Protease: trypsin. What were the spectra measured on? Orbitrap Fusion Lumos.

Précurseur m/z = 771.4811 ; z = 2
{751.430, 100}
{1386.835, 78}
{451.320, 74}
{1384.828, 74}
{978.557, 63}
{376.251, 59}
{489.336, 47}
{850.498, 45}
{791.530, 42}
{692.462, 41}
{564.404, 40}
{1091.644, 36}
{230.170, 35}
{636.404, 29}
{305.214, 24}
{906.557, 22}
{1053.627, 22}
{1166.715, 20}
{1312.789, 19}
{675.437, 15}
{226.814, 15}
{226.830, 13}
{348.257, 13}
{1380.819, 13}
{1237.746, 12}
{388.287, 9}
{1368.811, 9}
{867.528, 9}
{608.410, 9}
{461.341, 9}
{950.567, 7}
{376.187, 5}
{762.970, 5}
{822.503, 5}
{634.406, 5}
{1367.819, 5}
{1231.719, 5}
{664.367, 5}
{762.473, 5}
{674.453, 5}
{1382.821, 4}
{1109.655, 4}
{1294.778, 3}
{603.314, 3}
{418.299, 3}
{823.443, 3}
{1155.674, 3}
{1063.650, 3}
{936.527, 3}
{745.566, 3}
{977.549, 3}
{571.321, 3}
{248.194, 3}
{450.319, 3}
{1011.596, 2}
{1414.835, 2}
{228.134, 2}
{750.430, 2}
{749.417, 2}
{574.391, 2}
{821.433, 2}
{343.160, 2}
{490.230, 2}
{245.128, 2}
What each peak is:
  228.134 internal VQ
  305.214 cleaved tag
  343.160 internal DVQ
  348.257 a1
  376.187 internal LFD
  376.251 b1
  451.320 y1
  461.341 a2
  489.336 b2
  490.230 internal FDVQ
  564.404 y2
  608.410 a3
  636.404 b3
  674.453 y3-18
  675.437 y3-17
  692.462 y3
  751.430 b4
  762.473 precursor-18^2
  762.970 precursor-17^2
  791.530 y4
  822.503 a5
  850.498 b5
  906.557 y5
  950.567 a6
  978.557 b6
  1053.627 y6
  1063.650 a7
  1091.644 b7
  1166.715 y7
Hits: {"(+304.21)-ALFDVQIK(+304.21)": "confident, 99%"}
Modified residues: a TMTpro tag on the N-terminus and a TMTpro tag on K8
Calculated monoisotopic mass: 1540.9474 Da
Explained intensity: 67%
Bond coverage: 7 of 7
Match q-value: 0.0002
Measured neutral mass: 1540.948 Da
Stretches of unproven order: none